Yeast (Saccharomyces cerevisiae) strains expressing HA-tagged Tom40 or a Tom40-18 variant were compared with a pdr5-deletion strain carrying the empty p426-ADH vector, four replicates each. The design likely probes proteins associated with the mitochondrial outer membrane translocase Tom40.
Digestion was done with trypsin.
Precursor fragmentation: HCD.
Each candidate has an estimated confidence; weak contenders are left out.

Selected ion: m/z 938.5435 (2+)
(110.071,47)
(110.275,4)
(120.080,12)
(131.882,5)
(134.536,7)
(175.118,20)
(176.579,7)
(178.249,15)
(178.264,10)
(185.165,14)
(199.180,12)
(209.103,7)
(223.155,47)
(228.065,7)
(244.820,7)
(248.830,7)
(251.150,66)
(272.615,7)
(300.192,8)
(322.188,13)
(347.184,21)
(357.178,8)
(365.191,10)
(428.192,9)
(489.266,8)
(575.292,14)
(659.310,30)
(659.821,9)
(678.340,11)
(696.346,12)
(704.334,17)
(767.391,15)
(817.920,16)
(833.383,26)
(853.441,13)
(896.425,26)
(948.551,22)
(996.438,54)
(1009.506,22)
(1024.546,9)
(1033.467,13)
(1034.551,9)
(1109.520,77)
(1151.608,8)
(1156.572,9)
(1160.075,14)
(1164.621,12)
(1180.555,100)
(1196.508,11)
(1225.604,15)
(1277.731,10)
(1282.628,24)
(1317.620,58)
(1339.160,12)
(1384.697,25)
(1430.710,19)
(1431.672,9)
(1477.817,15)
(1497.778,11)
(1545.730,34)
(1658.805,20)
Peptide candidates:
* SVLVSIITDPTYVLLSR [90%]
PTMs: none | Formula: C86H146N20O26 | Calculated monoisotopic mass: 1875.0717 Da | Mass error: +0.4 ppm | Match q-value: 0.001 | Measured neutral mass: 1875.072 Da
Annotation: 175.12: y1+ | 948.55: y8+ | 1164.62: y10+ | 1477.82: y13+ | 300.19: b3+
Probably co-isolated: HLNMTVAELFLDIHAIYEEQQGSR [z=3] - 251.15: b2+ | 365.19: b3+ | 575.29: y5+ | 696.35: b6+ | 704.33: y6+ | 896.43: b8+ | 996.44: y8+ | 1009.51: b9+ | 1109.52: y9+ | 1156.57: b10+ | 1180.56: y10+ | 1317.62: y11+ | 1384.70: b12+ | 1497.78: b13+ | 1545.73: y13+ | 1658.81: y14+